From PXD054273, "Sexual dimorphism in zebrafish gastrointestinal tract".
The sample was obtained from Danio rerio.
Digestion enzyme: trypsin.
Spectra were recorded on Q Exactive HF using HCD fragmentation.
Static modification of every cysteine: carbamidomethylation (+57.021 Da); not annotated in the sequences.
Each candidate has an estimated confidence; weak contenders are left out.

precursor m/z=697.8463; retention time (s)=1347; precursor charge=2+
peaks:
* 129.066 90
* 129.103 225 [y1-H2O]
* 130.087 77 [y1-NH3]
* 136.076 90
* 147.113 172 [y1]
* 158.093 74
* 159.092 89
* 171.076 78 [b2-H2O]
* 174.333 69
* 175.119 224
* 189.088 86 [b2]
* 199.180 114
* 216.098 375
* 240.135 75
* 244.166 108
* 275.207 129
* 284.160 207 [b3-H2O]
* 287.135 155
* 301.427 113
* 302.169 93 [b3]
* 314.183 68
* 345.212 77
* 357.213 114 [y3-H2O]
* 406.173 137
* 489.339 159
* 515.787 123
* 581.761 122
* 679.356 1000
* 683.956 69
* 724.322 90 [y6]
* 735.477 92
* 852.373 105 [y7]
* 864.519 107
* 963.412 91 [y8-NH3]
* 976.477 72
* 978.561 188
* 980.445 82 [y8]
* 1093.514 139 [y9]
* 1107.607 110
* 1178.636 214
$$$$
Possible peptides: {"STILQQSDM(ox)EVK": "99%"}
Calculated monoisotopic mass: 1393.6759 Da | Explained intensity: 27% | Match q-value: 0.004 | Protein match: Carboxypeptidase B (cpb1, F1QJN9) | Residues: 78-89 | Neutral mass: 1393.678 Da